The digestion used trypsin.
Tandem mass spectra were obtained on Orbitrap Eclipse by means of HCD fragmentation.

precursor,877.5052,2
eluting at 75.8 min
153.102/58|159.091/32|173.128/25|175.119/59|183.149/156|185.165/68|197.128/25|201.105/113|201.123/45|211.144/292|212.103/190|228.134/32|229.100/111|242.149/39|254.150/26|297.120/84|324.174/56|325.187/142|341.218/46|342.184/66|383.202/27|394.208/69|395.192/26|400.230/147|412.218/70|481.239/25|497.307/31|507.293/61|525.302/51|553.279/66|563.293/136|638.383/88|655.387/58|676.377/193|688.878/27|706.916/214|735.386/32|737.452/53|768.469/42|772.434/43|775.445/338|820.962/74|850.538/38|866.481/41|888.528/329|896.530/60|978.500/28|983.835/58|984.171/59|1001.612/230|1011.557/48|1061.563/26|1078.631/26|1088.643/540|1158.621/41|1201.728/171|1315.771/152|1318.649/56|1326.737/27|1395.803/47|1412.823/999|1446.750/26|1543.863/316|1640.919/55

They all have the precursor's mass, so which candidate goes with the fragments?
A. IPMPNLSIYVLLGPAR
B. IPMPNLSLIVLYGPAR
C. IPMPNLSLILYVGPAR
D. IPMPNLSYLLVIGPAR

It's B: IPMPNLSLIVLYGPAR. b and y ions with a match: 17 for A, 21 for B, 18 for C and 15 for D.

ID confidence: secure
Labelled peaks: 1412.82 (y13); 1088.64 (y10); 775.45 (y7); 888.53 (y8); 1543.86 (y14); 211.14 (b2); 1001.61 (y9); 706.92 (y13^2); 676.38 (y6); 212.10 (internal-PN); 1201.73 (y11); 183.15 (a2); 1315.77 (y12); 400.23 (y4); 325.19 (internal-PNL); 563.29 (y5); 201.11 (internal-PM-28); 229.10 (internal-PM); 638.38 (internal-PNLSLI); 820.96 (y15^2); 412.22 (internal-PNLS); 342.18 (b3); 553.28 (b5); 175.12 (y1); 324.17 (b3-18); 1640.92 (y15); 525.30 (internal-PNLSL); 1395.80 (y13-17); 201.12 (internal-LS); 772.43 (y14^2); 866.48 (b8); 735.39 (b7-18); 228.13 (internal-NL); 383.20 (y4-17); 1078.63 (b10); 173.13 (internal-LS-28)
Likely co-fragmented peptide: VIQLETAVGAAMKC[Carbamidomethyl]FDGAIGINVPR/3 at m/z 877.46, with 341.22 (b3); 655.39 (y6); 768.47 (y7); 896.53 (y9); 1011.56 (y10); 1158.62 (y11); 1318.65 (y12); 1446.75 (y13)